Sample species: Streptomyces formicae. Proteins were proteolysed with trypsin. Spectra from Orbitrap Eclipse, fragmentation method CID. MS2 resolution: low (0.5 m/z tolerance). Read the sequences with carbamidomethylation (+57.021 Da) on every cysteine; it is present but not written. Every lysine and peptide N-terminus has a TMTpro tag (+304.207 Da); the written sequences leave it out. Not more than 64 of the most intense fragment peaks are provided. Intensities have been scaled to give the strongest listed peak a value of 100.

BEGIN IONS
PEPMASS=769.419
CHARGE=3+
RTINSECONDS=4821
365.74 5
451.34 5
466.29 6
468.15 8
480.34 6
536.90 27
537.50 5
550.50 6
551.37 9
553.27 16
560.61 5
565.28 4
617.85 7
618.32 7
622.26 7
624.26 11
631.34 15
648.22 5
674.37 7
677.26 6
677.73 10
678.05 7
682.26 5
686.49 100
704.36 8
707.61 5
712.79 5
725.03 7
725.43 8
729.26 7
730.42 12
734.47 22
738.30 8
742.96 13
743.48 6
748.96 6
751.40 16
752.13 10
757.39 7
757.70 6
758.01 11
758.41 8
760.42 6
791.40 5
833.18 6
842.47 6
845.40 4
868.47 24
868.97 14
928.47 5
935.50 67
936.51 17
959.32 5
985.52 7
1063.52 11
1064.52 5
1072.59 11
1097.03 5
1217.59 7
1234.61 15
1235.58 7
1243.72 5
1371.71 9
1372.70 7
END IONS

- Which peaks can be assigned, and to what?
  {"y4": 466.29, "b8(2+)": 536.90, "y5": 553.27, "y12(2+)": 617.85, "y6": 624.26, "b4": 631.34, "y13(2+)": 674.37, "b11(2+)": 686.49, "y7": 725.43, "b5": 730.42, "b13(2+)": 791.40, "b6": 845.40, "b15-H2O(2+)": 868.47, "y9": 935.50, "y9 M+1": 936.51, "b17-H2O(2+)": 985.52, "y10": 1063.52, "y10 M+1": 1064.52, "b8": 1072.59, "y12-NH3": 1217.59, "y12": 1234.61, "y12 M+1": 1235.58, "b10": 1243.72, "b11": 1371.71, "b11 M+1": 1372.70}

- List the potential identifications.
  AAIAVDNLGNQPLTASFSGR, 99%

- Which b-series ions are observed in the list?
  b4, b5, b6, b8, b10, b11 and b13.